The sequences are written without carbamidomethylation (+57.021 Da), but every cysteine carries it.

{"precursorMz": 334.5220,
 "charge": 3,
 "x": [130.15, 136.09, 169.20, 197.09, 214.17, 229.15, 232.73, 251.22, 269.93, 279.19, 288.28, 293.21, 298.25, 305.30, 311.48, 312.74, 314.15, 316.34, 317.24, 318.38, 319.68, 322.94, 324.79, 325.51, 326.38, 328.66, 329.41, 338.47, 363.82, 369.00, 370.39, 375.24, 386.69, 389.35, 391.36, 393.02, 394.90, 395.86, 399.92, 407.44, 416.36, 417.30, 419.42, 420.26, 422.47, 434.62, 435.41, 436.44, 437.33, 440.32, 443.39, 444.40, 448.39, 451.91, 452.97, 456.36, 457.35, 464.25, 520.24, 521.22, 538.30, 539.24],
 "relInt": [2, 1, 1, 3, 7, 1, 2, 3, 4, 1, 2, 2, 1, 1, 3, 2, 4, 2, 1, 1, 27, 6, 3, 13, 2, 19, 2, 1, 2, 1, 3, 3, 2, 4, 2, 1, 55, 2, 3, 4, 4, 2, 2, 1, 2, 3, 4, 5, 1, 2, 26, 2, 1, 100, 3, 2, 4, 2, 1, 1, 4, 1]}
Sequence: VNIHYSLR - 99%
Modifications: none | Calculated mass: 1000.5454 Da | Protein match: Uncharacterized protein (A0A8W8HQ94) | Protein's organism: Magallana gigas | Precursor neutral mass: 1000.544 Da
Annotation:
375.24,y3
538.30,y4
394.90,y6^2
451.91,y7^2
214.17,b2
232.73,b4^2
314.15,b5^2
197.09,b2-17
328.66,p-18^3
539.24,y4 isotope

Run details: Species of origin: Magallana gigas. The study asks how hypoxia-reoxygenation stress changes mitochondrial function and the mitochondrial proteome and phosphoproteome of the hypoxia-tolerant Pacific oyster. Gill mitochondria from oysters exposed to normoxia (control), 24 h hypoxia, or hypoxia followed by 1 h reoxygenation were analysed. Total mitochondrial proteome (n=3 per condition) and phosphoprotein-enriched fractions (n=5 per condition) were measured. Experimental condition: material: gill mitochondria; extract: phosphoprotein-enriched mitochondrial proteins. The proteins underwent trypsin digestion. Expect fragment mass errors of up to 0.5 m/z.